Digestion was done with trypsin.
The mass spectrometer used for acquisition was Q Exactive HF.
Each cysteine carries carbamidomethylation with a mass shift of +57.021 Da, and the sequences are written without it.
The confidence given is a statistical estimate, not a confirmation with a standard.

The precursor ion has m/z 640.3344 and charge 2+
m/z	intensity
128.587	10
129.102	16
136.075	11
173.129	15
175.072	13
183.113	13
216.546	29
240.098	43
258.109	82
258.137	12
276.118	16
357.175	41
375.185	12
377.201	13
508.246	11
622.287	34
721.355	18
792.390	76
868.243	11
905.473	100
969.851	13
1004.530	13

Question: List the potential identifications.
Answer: SSTVIAVNMTEK [99%]

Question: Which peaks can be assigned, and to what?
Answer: y1-H2O at 129.102, b2 at 175.072, b3-H2O at 258.109, b3 at 276.118, b4-H2O at 357.175, b4 at 375.185, y3 at 377.201, y4 at 508.246, y5 at 622.287, y6 at 721.355, y7 at 792.390, y8 at 905.473, y9 at 1004.530

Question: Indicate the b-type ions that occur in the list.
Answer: b2, b3 and b4.